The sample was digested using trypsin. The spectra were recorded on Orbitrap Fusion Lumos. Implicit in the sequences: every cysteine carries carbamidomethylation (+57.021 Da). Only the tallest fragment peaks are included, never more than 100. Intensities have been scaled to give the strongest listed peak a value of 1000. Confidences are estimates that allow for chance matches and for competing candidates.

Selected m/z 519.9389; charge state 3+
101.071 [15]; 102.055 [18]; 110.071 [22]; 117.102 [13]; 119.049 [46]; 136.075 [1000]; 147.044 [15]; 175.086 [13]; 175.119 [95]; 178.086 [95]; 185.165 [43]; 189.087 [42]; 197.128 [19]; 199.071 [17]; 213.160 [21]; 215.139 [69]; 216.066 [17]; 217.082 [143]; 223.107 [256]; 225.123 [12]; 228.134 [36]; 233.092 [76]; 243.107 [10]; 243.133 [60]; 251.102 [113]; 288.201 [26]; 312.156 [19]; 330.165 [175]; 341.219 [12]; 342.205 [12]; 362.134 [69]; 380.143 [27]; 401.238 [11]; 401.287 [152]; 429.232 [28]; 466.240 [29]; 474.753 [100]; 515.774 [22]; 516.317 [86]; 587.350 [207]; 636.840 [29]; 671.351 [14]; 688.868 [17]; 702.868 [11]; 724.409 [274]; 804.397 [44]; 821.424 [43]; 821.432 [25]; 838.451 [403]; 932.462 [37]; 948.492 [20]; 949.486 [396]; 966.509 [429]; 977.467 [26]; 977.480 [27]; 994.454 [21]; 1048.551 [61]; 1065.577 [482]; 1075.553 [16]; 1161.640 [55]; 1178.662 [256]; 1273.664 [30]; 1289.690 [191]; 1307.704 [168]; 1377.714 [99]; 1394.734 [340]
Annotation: 175.12 = y1+ +R; 288.20 = y2+ +L; 401.29 = y3+ +L; 516.32 = y4+ +D; 587.35 = y5+ +A; 724.41 = y6+ +H; 838.45 = y7+ +N; 966.51 = y8+ +Q; 1065.58 = y9+ +V; 1178.66 = y10+ +L; 1307.70 = y11+ +E; 1394.73 = y12+ +S; 251.10 = b2+ +YS; 380.14 = b3+ +E; 821.42 = y7-NH3+; 948.49 = y8-H2O+; 949.49 = y8-NH3+; 474.75 = y8-H2O++; 1048.55 = y9-NH3+; 1161.64 = y10-NH3+; 1289.69 = y11-H2O+; 1377.71 = y12-NH3+; 688.87 = y12-H2O++; 233.09 = b2-H2O+; 362.13 = b3-H2O+; 223.11 = a2+; 185.17 = int(LV-CO); 189.09 = int(SE-CO); 199.07 = int(SE-H2O); 213.16 = int(LV); 215.14 = int(EL-CO); 217.08 = int(SE); 225.12 = int(EL-H2O); 228.13 = int(VQ); 243.11 = int(QN); 243.13 = int(EL); 312.16 = int(SEL-H2O); 330.17 = int(SEL); 341.22 = int(LVQ); 429.23 = int(SELV); 101.07 = imm(Q); 102.06 = imm(E); 110.07 = imm(H); 136.08 = imm(Y)
Peptide: YSELVQNHADLLR [almost certain]
Formula: C68H108N20O22
Precursor mass error: +0.1 ppm
Order taken from the database: none